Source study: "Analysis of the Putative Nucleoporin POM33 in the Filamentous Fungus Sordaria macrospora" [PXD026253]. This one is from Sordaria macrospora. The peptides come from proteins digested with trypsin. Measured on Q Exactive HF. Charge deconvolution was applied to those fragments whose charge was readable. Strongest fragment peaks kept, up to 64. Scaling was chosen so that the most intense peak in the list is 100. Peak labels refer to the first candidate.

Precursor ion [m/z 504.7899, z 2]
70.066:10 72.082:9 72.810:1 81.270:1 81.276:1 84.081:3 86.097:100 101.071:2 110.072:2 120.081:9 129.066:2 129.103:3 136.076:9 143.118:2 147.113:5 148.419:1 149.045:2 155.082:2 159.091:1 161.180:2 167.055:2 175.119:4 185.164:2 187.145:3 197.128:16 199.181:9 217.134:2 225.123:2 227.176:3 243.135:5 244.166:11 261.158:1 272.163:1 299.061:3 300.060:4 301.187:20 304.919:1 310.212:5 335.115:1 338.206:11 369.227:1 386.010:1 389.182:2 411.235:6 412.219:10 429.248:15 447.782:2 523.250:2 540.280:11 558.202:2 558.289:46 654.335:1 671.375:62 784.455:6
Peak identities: 147.113 [y1 +K]; 244.166 [y2 +P]; 301.187 [y3 +G]; 429.248 [y4 +Q]; 558.289 [y5 +E]; 671.375 [y6 +L]; 784.455 [y7 +I]; 225.123 [b2 +[Gln->pyro-Glu]-QI]; 338.206 [b3 +I]; 129.103 [y1-H2O]; 411.235 [y4-H2O]; 412.219 [y4-NH3]; 540.280 [y5-H2O]; 197.128 [a2]; 310.212 [a3]; 155.082 [int. GP]; 199.181 [int. II-CO]; 227.176 [int. II]; 243.135 [int. LE]; 70.066 [P immonium]; 84.081 [K-NH3 immonium]; 86.097 [L/I immonium]; 101.071 [Q immonium]
Peptide matches:
1. [Gln->pyro-Glu]-QIILEQGPK 99%
PTMs: cyclisation to pyroglutamate on the N-terminus
Elemental formula: C46H77N11O14
Calculated monoisotopic mass: 1007.5651 Da
Matched intensity: 82%
Backbone bonds with an ion: 7 of 8
Protein's organism: Sordaria macrospora
Precursor neutral mass: 1007.565 Da